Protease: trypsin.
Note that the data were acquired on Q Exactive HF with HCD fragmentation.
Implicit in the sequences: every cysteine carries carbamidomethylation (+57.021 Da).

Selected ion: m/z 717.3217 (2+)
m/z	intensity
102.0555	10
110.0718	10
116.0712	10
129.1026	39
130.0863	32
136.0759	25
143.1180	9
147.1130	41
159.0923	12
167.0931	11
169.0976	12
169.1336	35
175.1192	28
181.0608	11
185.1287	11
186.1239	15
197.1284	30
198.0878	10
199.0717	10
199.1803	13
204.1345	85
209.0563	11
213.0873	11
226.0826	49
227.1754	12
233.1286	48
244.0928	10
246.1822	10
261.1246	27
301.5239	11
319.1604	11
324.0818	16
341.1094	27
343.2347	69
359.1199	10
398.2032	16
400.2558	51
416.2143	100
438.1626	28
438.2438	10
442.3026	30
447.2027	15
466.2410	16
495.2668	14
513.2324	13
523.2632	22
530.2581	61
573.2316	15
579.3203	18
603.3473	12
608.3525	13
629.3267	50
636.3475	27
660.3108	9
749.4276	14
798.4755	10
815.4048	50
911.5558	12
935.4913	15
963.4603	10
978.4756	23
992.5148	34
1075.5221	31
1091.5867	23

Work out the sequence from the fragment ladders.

A precursor at m/z 717.3217 with charge 2+ means a neutral mass of 1432.629 Da.

Starting from water plus a proton (19.018), the y series reads from the C-terminus:
y1 147.1130: +128.0952 = K
y2 204.1345: +57.0215 = G
y3 319.1604: +115.0259 = D
y4 416.2143: +97.0539 = P
y5 530.2581: +114.0438 = N
y6 629.3267: +99.0686 = V
y7 815.4048: +186.0781 = W
y8 978.4756: +163.0708 = Y
y9 1075.5221: +97.0465 = P
MH+ minus the last y ion: 358.11 = a gap, not read here

b series, read from the N-terminus, starting from a proton (1.007):
b2 244.0928: +243.0855 = perhaps D + Q, or E + N, or G + W (order unknown)
b3 359.1199: +115.0271 = D

These steps get as far as (243.0855 Da)DPYWVNPDGK, leaving the gaps open.

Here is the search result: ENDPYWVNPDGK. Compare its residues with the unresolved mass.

243.0855: EN, 243.086 by calculation
Calculated mass 1432.626 Da; observed 1432.629 Da.

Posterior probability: 0.99
Peak identities: 416.21 is y4, 204.13 is y2, 530.26 is y5, 629.33 is y6, 815.40 is y7, 226.08 is b2-H2O, 233.13 is internal-PY-CO, 147.11 is y1, 129.10 is y1-H2O, 130.09 is y1-NH3, 1075.52 is y9, 438.16 is b4-H2O, 341.11 is b3-H2O, 261.12 is internal-PY, 136.08 is imm(Y), 978.48 is y8, 398.20 is y4-H2O, 447.20 is internal-PYW, 186.12 is y2-H2O, 513.23 is y5-NH3, 159.09 is imm(W), 319.16 is y3, 213.09 is internal-DP, 359.12 is b3, 102.06 is a1, 244.09 is b2, 660.31 is internal-PYWVN